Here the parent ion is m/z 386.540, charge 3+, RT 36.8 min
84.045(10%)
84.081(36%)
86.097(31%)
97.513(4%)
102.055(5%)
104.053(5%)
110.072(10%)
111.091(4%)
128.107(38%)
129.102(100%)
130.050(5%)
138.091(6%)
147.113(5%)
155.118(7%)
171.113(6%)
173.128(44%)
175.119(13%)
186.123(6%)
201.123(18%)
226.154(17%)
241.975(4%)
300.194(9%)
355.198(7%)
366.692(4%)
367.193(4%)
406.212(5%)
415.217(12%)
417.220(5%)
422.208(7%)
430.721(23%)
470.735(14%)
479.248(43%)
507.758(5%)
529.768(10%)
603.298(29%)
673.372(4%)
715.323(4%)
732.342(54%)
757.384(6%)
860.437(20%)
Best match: VTPKEWRNQ [99%]
Formula: C51H80N16O15
Calculated monoisotopic mass: 1156.5989 Da
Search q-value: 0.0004
Organism: Homo sapiens
Observed mass: 1156.598 Da
Order not fixed by the main ion series: R7-Q9
Fragment ions: 417.22 -> y(3), 603.30 -> y(4), 732.34 -> y(5), 860.44 -> y(6), 430.72 -> y(6)++, 479.25 -> y(7)++, 529.77 -> y(8)++, 201.12 -> b(2), 130.05 -> y(1)-NH3, 422.21 -> y(6)-NH3++, 470.74 -> y(7)-NH3++, 173.13 -> a(2), 226.15 -> internal PK, 355.20 -> internal PKE, 84.05 -> Imm-E-H2O, 84.08 -> Imm-K-NH3, 102.06 -> Imm-E

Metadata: The study's record names Homo sapiens and Mus musculus. Proteins were cut into peptides with trypsin. Acquired on Q Exactive.